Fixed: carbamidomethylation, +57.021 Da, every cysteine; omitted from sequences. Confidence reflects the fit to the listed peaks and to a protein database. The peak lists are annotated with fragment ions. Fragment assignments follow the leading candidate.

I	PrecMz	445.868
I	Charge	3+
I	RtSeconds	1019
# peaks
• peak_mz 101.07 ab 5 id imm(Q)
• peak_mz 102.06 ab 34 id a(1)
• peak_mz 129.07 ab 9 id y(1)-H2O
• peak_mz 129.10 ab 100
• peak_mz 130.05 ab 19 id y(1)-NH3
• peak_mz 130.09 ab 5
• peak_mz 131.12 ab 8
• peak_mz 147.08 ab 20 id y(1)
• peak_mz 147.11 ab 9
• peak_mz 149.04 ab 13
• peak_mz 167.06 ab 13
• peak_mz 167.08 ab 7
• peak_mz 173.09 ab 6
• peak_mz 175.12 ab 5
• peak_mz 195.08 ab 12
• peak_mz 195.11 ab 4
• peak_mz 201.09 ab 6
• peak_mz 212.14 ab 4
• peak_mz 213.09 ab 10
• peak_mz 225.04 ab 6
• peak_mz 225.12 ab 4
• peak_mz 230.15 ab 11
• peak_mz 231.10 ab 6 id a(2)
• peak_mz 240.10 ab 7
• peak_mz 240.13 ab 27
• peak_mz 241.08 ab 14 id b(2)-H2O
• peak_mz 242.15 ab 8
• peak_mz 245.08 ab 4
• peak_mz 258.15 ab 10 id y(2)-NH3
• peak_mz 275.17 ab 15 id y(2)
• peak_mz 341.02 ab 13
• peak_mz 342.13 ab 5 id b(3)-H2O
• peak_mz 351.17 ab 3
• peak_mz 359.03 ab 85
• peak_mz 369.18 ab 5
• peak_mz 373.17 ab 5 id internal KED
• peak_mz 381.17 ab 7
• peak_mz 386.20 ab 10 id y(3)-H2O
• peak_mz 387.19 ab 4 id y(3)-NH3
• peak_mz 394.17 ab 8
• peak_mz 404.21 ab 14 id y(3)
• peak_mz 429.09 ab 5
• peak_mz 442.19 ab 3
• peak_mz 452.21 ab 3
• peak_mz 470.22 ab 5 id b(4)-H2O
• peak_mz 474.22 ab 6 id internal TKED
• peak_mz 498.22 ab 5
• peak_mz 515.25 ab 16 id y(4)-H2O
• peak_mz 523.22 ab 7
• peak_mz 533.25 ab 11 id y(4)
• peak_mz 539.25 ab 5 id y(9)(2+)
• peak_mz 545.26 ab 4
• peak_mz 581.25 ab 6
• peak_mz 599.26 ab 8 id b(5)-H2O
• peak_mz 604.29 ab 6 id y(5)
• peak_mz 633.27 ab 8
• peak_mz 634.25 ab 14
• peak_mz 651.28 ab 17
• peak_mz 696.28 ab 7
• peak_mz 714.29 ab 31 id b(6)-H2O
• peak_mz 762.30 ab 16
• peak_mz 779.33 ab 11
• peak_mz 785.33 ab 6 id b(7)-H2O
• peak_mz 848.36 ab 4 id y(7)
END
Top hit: EETKEDAEEKQ
Estimated confidence: confident
PTMs: none
Formula: C53H86N14O26
Calculated mass: 1334.5838 Da
Intensity explained: 35%
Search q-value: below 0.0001
Source protein: Ran-specific GTPase-activating protein (RANBP1, A0A1D5RHC9)
Stretches of unproven order: T3-K4, E5-D6

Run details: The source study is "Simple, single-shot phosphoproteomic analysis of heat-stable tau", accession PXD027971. Species listed for the study: Macaca mulatta and Rattus norvegicus. The sample: material: dorsolateral prefrontal cortex; time: 15.5 years of age; age group: young; extract: heat-stable fraction, total lysate (unenriched). Digestion of the proteins employed trypsin. Data were collected on Q Exactive.